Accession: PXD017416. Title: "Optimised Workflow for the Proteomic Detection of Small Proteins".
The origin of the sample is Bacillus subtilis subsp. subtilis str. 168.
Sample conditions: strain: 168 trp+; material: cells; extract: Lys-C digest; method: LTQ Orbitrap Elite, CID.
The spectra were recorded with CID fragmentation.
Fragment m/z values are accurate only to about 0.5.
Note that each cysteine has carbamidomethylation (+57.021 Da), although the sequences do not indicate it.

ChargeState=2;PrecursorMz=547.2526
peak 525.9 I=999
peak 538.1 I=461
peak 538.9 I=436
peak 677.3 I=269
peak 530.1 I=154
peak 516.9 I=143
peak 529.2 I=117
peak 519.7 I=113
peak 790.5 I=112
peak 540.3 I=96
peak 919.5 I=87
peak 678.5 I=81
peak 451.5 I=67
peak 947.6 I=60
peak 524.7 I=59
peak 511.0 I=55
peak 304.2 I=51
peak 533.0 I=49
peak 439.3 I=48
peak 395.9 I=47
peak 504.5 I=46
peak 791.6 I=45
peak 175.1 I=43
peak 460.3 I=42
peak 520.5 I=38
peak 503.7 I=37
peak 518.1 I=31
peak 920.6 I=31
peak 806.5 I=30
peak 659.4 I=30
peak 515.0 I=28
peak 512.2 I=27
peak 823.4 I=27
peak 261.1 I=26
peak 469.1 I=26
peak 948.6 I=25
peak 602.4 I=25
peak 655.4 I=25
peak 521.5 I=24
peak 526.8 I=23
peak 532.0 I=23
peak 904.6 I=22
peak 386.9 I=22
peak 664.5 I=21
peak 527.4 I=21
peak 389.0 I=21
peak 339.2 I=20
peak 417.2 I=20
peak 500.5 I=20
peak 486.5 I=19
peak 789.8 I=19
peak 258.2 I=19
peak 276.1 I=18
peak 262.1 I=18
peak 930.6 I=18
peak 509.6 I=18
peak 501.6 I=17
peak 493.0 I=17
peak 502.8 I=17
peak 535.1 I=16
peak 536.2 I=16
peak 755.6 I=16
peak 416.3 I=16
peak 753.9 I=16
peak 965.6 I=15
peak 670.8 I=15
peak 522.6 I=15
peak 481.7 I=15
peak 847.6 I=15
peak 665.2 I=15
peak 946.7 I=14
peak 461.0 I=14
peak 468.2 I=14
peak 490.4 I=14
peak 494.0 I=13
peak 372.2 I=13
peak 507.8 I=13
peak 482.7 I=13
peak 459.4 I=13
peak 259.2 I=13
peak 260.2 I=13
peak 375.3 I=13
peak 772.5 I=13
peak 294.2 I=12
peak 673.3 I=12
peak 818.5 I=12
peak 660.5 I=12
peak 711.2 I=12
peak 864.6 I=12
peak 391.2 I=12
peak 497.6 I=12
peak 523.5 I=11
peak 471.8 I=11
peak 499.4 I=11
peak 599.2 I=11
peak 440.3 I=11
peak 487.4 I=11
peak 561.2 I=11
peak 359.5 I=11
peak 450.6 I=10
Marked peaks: 439.3 y3; 540.3 y4; 677.3 y5; 339.2 y5²⁺; 790.5 y6; 395.9 y6²⁺; 919.5 y7; 460.3 y7²⁺; 175.1 b1; 304.2 b2; 655.4 b5; 947.6 b7; 659.4 y5-H2O; 538.1 precursor-H2O²⁺; 440.3 y3 iso1; 660.5 y5-H2O iso1; 678.5 y5 iso1; 791.6 y6 iso1; 920.6 y7 iso1; 948.6 b7 iso1
Interpretation: [Carbamyl]-MEIHTYEK
ID confidence: 0.85
Alternatives: anything else - 0.15
Modifications: carbamylation on the N-terminus
Elemental formula: C47H72N12O16S
Theoretical neutral mass: 1092.4910 Da
Bonds covered: 6 of 7
Neutral mass: 1092.491 Da